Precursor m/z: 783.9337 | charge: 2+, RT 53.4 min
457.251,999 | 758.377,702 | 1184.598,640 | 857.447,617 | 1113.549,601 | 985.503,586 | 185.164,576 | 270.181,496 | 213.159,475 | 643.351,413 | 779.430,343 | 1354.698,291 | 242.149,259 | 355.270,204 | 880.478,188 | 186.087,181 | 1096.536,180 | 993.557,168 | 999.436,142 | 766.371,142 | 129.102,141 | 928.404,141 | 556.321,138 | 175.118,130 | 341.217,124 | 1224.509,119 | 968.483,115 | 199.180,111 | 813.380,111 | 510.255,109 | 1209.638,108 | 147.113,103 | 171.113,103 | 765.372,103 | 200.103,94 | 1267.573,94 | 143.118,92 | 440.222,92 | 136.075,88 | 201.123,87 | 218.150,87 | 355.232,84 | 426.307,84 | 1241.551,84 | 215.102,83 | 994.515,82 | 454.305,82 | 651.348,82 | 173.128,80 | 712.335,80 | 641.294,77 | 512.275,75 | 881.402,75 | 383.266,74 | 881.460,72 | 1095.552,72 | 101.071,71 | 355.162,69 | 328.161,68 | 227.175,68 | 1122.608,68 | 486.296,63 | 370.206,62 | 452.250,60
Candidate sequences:
1) LVGLAQQVDSVPNAR (99%)
Mods: none; Molecular formula: C67H115N21O22; Mass error: +0.2 ppm; Matched intensity: 67%; Bond coverage: 11 of 14; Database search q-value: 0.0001; From protein: Aspartokinase (VC_0547, Q9KUH4); Precursor neutral mass: 1565.853 Da; Stretches of unproven order: L1-V2, P12-A14
Peak identities: 457.251 -> y4, 758.377 -> y7, 1184.598 -> y11, 857.447 -> y8, 985.503 -> y9, 185.164 -> a2, 270.181 -> b3, 213.159 -> b2, 643.351 -> y6, 1354.698 -> y13, 242.149 -> internal-GLA, 355.270 -> a4, 186.087 -> internal-NA, 1096.536 -> y10-17, 556.321 -> y5, 175.118 -> y1, 341.217 -> internal-VGLA, 968.483 -> y9-17, 171.113 -> internal-GL, 200.103 -> internal-AQ, 143.118 -> internal-GL-28, 440.222 -> y4-17, 426.307 -> a5, 215.102 -> internal-VD, 994.515 -> b10-17, 454.305 -> b5, 383.266 -> b4, 1095.552 -> y10-18, 101.071 -> Q immonium, 328.161 -> internal-AQQ, 370.206 -> internal-GLAQ

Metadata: This one is from Vibrio cholerae O1 biovar El Tor str. N16961. Experimental condition: material: cell lysate immunoprecipitate; genotype: wild type with SPA-tagged vcdP over-expression plasmid; treatment: anti-FLAG pull-down; medium: LB; time: mid-log phase. Proteins were subjected to digestion with trypsin. Instrument = Q Exactive Plus; fragmentation = HCD.